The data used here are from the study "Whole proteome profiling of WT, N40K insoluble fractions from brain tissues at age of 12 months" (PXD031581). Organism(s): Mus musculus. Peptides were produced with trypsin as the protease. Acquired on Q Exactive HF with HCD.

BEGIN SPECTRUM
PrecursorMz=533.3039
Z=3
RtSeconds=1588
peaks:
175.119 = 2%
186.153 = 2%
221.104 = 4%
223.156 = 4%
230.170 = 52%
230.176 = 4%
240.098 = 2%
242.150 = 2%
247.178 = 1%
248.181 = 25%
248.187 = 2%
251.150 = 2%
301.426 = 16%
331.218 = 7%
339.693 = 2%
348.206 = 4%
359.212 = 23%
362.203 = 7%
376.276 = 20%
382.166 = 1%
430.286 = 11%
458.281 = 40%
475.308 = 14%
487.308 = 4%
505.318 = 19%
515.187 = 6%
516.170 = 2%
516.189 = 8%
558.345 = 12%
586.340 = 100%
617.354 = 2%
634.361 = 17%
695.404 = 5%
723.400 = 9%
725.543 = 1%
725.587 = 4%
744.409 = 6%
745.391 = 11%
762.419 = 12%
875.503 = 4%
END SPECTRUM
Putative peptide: (+229.16)-EVQHLQEEK(+229.16), secure, 99%
Calculated mass: 1596.8877 Da; Precursor error: +1.3 ppm; Protein: Leucine-rich repeat-containing protein 45 (Lrrc45, Q8CIM1); Protein positions: 247-255; Taxon: Mus musculus; Precursor neutral mass: 1596.890 Da; Stretches of unproven order: none
Assignments: {"376.276": "y1", "505.318": "y2", "634.361": "y3", "762.419": "y4", "875.503": "y5", "359.212": "b1", "458.281": "b2", "586.340": "b3", "723.400": "b4", "362.203": "b4++", "487.308": "y2-H2O", "744.409": "y4-H2O", "745.391": "y4-NH3", "331.218": "a1", "430.286": "a2", "558.345": "a3", "695.404": "a4", "223.156": "int HL-CO", "242.150": "int LQ", "251.150": "int HL", "230.170": "cleaved tag"}